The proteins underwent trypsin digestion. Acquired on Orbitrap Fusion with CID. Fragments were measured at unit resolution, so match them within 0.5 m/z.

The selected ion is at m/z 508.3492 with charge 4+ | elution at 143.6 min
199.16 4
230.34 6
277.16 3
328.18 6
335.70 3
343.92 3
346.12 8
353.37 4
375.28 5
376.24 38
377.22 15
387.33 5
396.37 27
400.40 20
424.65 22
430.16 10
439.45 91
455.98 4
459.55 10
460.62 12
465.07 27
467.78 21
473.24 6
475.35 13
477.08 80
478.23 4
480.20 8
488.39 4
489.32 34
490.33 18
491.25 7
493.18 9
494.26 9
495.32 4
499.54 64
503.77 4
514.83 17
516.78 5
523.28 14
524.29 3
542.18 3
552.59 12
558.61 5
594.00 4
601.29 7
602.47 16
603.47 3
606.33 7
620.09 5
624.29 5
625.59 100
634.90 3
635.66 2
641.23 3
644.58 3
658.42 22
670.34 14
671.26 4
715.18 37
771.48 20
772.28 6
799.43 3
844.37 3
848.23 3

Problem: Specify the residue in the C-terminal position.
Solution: Residue: lysine (K).

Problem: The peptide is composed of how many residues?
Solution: 9 residues in total.

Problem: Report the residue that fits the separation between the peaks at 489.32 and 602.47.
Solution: For a gap of 113.15, the match is leucine or isoleucine (L/I), with residue mass 113.08.

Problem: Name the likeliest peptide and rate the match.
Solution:
1. [TMT6plex]-K[TMT6plex]K[TMT6plex]LEELLIK[TMT6plex] | 98%

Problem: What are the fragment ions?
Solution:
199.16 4 ?
230.34 6 ?
277.16 3 ?
328.18 6 ?
335.70 3 ?
343.92 3 ?
346.12 8 ?
353.37 4 ?
375.28 5 ?
376.24 38 y1
377.22 15 ?
387.33 5 ?
396.37 27 b4³⁺
400.40 20 ?
424.65 22 ?
430.16 10 ?
439.45 91 b5³⁺
455.98 4 ?
459.55 10 ?
460.62 12 ?
465.07 27 ?
467.78 21 ?
473.24 6 ?
475.35 13 ?
477.08 80 b6³⁺
478.23 4 ?
480.20 8 ?
488.39 4 ?
489.32 34 y2
490.33 18 ?
491.25 7 ?
493.18 9 ?
494.26 9 ?
495.32 4 ?
499.54 64 ?
503.77 4 ?
514.83 17 b7³⁺
516.78 5 ?
523.28 14 ?
524.29 3 ?
542.18 3 ?
552.59 12 b8³⁺
558.61 5 ?
594.00 4 b4²⁺
601.29 7 ?
602.47 16 y3
603.47 3 y3 iso1
606.33 7 ?
620.09 5 ?
624.29 5 ?
625.59 100 ?
634.90 3 ?
635.66 2 ?
641.23 3 ?
644.58 3 ?
658.42 22 b5²⁺
670.34 14 ?
671.26 4 ?
715.18 37 b6²⁺
771.48 20 b7²⁺
772.28 6 ?
799.43 3 ?
844.37 3 ?
848.23 3 ?

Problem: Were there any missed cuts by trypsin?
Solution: 2 in total, after K1 and K2.

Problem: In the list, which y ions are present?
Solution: y1, y2 and y3.

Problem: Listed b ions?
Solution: b4, b5, b6, b7 and b8.

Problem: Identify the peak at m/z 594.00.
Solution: m/z 594.00, ion b4²⁺, the first 4 residues (KKLE), charge 2+.